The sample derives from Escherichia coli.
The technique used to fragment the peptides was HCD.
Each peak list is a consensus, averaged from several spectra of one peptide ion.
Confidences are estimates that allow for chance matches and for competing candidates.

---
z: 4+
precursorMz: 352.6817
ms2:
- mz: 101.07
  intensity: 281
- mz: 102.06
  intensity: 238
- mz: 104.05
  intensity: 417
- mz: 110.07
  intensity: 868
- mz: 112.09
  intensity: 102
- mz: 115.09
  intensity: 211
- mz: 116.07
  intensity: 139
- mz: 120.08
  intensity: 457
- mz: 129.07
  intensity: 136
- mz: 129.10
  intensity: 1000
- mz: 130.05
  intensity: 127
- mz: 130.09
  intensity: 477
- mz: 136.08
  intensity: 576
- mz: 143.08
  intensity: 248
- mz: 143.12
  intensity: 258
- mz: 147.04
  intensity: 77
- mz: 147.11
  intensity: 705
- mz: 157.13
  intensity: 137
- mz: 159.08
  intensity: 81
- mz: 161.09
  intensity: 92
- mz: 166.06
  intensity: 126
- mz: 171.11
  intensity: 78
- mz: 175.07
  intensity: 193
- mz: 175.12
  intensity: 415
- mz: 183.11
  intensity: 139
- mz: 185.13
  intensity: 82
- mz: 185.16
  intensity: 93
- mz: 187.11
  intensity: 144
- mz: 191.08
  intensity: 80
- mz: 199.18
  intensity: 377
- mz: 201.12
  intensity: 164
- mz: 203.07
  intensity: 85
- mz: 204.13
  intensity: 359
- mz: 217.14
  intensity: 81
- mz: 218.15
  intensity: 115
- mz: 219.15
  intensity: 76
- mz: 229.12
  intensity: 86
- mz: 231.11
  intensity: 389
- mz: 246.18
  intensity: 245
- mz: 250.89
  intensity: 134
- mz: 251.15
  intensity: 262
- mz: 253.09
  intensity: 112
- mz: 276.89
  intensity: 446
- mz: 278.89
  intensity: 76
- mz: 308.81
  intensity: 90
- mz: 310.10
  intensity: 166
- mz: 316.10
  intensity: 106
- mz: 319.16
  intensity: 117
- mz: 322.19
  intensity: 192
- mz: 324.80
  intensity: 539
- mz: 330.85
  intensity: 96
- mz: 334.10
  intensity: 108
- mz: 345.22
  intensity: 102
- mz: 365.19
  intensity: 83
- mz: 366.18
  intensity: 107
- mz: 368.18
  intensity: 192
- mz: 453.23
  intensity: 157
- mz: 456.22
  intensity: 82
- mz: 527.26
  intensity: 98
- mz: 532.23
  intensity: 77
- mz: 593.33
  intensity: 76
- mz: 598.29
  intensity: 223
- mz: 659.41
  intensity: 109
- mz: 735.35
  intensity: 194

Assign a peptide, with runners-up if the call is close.
* IIDSMIHAAHN[Deamidated]GK (prob. 0.99)

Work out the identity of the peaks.
104.05 [imm. M], 110.07 [imm. H], 129.10 [y1-H2O], 130.09 [y1-NH3], 147.11 [y1], 187.11 [y2-NH3], 199.18 [a2], 204.13 [y2], 316.10 [internal DSM-H2O], 319.16 [y3], 322.19 [internal IHA], 334.10 [internal DSM], 368.18 [y7++], 453.23 [internal MIHA], 456.22 [y4], 527.26 [y5], 598.29 [y6], 735.35 [y7]

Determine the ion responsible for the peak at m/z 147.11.
m/z 147.11 = y1; the last residue (K), charge 1+.